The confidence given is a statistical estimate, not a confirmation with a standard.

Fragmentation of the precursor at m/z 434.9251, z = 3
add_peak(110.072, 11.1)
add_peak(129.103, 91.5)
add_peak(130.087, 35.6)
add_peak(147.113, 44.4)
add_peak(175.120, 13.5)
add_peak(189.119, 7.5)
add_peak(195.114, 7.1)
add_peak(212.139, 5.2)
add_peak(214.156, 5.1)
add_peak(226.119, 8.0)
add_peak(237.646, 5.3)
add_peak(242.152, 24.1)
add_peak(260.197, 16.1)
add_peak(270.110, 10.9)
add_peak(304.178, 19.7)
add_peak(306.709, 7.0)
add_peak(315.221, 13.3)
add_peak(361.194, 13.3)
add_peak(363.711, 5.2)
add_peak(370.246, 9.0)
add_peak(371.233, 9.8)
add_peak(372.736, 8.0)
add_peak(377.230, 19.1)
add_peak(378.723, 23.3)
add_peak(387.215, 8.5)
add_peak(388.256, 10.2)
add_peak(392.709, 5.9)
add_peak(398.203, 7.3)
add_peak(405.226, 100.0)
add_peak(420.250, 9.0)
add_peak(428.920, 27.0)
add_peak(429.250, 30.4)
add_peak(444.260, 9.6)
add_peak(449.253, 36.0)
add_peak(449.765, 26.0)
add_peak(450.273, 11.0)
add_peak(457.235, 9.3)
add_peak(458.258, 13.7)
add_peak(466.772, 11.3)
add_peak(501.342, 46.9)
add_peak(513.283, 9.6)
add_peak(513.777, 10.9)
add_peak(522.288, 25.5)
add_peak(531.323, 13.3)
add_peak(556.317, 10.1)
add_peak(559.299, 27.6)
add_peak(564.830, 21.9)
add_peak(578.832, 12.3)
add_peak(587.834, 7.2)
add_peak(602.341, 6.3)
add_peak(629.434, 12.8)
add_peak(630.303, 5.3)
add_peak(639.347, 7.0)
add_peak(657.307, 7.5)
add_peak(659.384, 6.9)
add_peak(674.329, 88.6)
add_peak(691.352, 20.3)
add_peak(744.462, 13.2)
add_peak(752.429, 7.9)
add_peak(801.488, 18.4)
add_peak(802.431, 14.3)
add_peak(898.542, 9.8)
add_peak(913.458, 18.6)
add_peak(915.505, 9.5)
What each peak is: 405.226 [b(3)], 129.103 [y(1)-H2O], 674.329 [b(6)], 501.342 [y(4)], 147.113 [y(1)], 449.253 [b(8)-H2O(2+)], 130.087 [y(1)-NH3], 429.250 [precursor-NH3(3+)], 559.299 [b(5)], 428.920 [precursor-H2O(3+)], 449.765 [y(8)(2+)], 522.288 [b(9)(2+)], 242.152 [internal LQ], 564.830 [y(10)-H2O(2+)], 304.178 [b(2)], 377.230 [a(3)], 801.488 [y(7)], 260.197 [y(2)], 802.431 [b(7)], 458.258 [b(8)(2+)], 315.221 [y(5)(2+)], 744.462 [y(6)], 629.434 [y(5)], 578.832 [b(10)(2+)], 270.110 [internal PGD], 513.777 [b(9)-NH3(2+)], 388.256 [y(3)], 371.233 [y(3)-NH3], 898.542 [y(8)], 513.283 [b(9)-H2O(2+)], 915.505 [b(8)], 370.246 [y(3)-H2O], 387.215 [b(3)-H2O], 372.736 [y(6)(2+)], 657.307 [b(6)-NH3], 398.203 [internal PGDK], 639.347 [internal PGDKLQ], 306.709 [y(5)-NH3(2+)], 392.709 [b(7)-H2O(2+)], 214.156 [internal LQ-CO]
Best match: RFTPGDKLQIK - high
Formula: C59H99N17O16 | Precursor mass error: +6.1 ppm | Bonds covered: 9 of 10 | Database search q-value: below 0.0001 | Source protein: PilZ domain-containing protein (DVU_0240, Q72FH3) | Protein's organism: Nitratidesulfovibrio vulgaris | Order taken from the database: R1-F2

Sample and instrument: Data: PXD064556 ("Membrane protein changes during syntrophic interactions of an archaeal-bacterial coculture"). Species in the dataset: Nitratidesulfovibrio vulgaris str. Hildenborough and Methanococcus maripaludis S2. The sample: material: whole cells; medium: CCMA medium, anaerobic, 37 °C; time: stationary phase. The sample was digested using trypsin. Fragmentation by HCD; spectra measured on Orbitrap Exploris 480.